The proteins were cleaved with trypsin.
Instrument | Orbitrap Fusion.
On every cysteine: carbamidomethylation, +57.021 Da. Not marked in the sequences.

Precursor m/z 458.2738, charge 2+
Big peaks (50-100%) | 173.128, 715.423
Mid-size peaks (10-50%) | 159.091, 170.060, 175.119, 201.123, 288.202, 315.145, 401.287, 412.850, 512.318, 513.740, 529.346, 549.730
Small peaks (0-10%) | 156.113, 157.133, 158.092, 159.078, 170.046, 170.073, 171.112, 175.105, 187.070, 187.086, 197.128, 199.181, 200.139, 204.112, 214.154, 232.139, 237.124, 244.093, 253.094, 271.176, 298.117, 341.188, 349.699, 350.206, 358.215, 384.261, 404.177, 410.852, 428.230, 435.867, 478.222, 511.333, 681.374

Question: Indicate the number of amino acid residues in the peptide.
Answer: Residues: 7.

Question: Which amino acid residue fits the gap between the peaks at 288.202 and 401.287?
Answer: The spacing comes out at 113.085. That corresponds to leucine or isoleucine (L/I), residue mass 113.084.

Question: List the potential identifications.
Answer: SIWQLIR [confident]

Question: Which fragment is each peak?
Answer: 158.092 -> y1-NH3; 159.091 -> imm(W); 173.128 -> a2; 175.119 -> y1; 201.123 -> b2; 271.176 -> y2-NH3; 288.202 -> y2; 315.145 -> internal-WQ; 349.699 -> y5-NH3²⁺; 358.215 -> y5²⁺; 384.261 -> y3-NH3; 401.287 -> y3; 428.230 -> internal-IWQ; 511.333 -> y4-H2O; 512.318 -> y4-NH3; 529.346 -> y4; 715.423 -> y5

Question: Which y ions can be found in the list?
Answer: y1, y2, y3, y4 and y5.

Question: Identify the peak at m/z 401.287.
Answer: The ion y3 accounts for m/z 401.287: the last 3 residues (LIR), charge 1+.